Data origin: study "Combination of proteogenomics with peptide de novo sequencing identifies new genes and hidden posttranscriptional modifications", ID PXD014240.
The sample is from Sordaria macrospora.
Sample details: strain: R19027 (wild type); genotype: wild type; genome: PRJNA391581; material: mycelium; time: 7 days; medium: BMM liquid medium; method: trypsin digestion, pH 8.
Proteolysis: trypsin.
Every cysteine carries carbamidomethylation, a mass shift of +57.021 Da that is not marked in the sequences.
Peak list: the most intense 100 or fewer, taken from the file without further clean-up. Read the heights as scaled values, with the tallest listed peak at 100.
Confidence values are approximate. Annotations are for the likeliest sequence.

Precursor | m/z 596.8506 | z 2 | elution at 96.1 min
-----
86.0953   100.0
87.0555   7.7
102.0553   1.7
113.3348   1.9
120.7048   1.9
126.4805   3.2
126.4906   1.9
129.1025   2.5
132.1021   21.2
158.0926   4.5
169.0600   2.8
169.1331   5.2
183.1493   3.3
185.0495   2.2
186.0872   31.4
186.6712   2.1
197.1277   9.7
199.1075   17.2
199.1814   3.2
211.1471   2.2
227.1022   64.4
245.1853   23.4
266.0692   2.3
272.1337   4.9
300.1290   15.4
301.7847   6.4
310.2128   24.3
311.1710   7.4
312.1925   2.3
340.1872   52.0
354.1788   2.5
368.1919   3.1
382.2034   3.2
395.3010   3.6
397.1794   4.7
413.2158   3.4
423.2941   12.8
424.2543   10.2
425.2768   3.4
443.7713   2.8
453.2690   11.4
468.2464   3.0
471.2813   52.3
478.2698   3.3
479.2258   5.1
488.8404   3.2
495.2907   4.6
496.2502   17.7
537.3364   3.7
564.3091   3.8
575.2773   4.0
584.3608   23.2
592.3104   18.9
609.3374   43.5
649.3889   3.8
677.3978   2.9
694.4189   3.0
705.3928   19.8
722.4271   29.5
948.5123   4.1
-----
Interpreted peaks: 132.10: y1, 245.19: y2, 471.28: y4, 584.36: y5, 186.09: b2, 300.13: b3, 397.18: b4, 496.25: b5, 609.34: b6, 722.43: b7, 948.51: b9, 453.27: y4-H2O, 169.06: b2-NH3, 479.23: b5-NH3, 592.31: b6-NH3, 705.39: b7-NH3, 87.06: a1, 158.09: a2, 272.13: a3, 694.42: a7, 169.13: int(PV-CO), 197.13: int(PV), 199.11: int(PE-CO), 227.10: int(PE), 310.21: int(PVI), 311.17: int(NPV), 340.19: int(IPE), 423.29: int(PVII), 424.25: int(NPVI), 649.39: int(PVIIPE), 86.10: immonium L/I, 102.06: immonium E
Interpretation: NANPVIIPELL, 0.99
PTMs: none; Precursor error: +0.3 ppm; Explained intensity: 88%; Species: Sordaria macrospora; Termini: one end was not made by the enzyme